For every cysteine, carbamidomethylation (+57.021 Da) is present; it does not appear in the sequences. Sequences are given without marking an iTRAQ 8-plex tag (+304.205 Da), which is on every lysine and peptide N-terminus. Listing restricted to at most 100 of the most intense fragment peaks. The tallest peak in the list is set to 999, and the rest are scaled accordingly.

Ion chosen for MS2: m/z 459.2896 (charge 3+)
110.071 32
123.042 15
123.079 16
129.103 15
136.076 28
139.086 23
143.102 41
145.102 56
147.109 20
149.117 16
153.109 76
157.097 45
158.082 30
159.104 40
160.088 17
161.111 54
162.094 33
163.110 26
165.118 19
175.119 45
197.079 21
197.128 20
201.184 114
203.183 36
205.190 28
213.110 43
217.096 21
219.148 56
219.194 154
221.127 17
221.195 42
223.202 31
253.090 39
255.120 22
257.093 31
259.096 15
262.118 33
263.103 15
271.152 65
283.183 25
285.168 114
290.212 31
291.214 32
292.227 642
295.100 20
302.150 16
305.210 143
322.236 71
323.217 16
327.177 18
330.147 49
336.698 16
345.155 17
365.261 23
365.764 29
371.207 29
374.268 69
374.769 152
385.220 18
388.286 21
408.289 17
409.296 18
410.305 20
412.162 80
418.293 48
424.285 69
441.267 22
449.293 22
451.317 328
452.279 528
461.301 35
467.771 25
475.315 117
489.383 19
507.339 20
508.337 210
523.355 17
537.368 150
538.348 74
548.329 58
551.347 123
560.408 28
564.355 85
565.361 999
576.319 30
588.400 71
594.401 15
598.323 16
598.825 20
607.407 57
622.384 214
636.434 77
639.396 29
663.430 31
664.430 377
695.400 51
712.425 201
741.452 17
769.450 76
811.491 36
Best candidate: FVAFVGK
Match confidence: high, 99%
Other contenders: none close
Chemical formula: C53[13C]14H106N14[15N]2O14
Calculated mass: 1374.8485 Da
Explained intensity: 24%
Cleavages seen: 6 of 6
Protein: Choline transporter-like protein (PHATRDRAFT_32929, B7FT15)
Protein's organism: Phaeodactylum tricornutum
Precursor neutral mass: 1374.847 Da
Stretches of unproven order: none
Annotation: 305.210 = whole tag; 424.285 = a1; 451.317 = y1; 452.279 = b1; 508.337 = y2; 523.355 = a2; 551.347 = b2; 607.407 = y3; 622.384 = b3; 741.452 = a4; 769.450 = b4

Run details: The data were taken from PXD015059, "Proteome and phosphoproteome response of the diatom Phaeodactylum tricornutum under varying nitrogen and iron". Sample origin: Phaeodactylum tricornutum. Proteins were cut into peptides with trypsin. MS instrument: LTQ Orbitrap Velos.